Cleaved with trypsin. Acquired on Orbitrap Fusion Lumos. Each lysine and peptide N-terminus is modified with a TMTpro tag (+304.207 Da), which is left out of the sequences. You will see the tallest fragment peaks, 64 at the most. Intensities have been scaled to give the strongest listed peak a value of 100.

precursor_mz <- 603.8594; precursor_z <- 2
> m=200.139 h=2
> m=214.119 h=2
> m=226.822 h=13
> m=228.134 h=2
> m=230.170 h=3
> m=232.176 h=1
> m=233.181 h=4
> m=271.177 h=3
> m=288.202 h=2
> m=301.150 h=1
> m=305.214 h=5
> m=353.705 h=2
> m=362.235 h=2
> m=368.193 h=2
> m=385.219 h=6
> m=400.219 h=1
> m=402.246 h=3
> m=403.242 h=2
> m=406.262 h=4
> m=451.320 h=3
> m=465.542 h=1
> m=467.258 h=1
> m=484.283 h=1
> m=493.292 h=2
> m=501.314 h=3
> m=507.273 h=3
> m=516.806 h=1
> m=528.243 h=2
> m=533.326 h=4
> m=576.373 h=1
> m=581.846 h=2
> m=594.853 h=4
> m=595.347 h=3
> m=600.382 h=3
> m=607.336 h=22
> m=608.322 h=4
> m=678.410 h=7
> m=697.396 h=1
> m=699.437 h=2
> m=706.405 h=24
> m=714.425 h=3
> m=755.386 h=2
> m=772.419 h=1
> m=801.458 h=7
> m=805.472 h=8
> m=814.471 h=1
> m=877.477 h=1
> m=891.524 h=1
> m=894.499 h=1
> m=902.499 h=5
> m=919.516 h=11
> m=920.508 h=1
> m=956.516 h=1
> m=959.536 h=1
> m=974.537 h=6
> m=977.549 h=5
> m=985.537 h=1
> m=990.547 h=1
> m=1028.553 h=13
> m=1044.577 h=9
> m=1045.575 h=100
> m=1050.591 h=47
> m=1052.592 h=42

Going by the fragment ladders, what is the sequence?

The precursor's neutral mass is 1205.704 Da, given m/z 603.8594 and charge 2+.

With water plus a proton (19.018) as the starting point, the y ladder from the C-terminus reads:
y2 288.202: +269.184 = tentatively L/I + R, order unknown
y3 402.246: +114.044 = N
y4 501.314: +99.068 = V
y5 600.382: +99.068 = V
y6 714.425: +114.043 = N
y7 801.458: +87.033 = S
Beyond the last y ion, up to the whole peptide (MH+): 405.25 = T with the terminal +304.21

b series read N-terminus first; origin at a proton (1.007):
b1 406.262: +405.255 = T with the terminal +304.21
b2 493.292: +87.030 = S
b3 607.336: +114.044 = N
b4 706.405: +99.069 = V
b5 805.472: +99.067 = V
b6 919.516: +114.044 = N
From the last b ion to the whole peptide (MH+, less water): 269.18 = tentatively L/I + R, order unknown

That gives TSNVVN[269.184]; these steps do not settle the rest.

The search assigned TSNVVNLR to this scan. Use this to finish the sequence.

269.184 = LR (calculated 269.185)
Total: 1205.705 Da calculated, 1205.704 Da from the precursor.

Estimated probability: 99%
Explained peaks: b4 at 706.405, b3 at 607.336, b6 at 919.516, b5 at 805.472, a4 at 678.410, y7 at 801.458, y3-NH3 at 385.219, intact tag at 305.214, p-H2O++ at 594.853, b1 at 406.262, p-NH3++ at 595.347, y4 at 501.314, y2-NH3 at 271.177, y6 at 714.425, y3 at 402.246, y5 at 600.382, y2 at 288.202, b2 at 493.292, a6 at 891.524, y6-NH3 at 697.396, internal-SNVV at 400.219, internal-SNV at 301.150, y4-NH3 at 484.283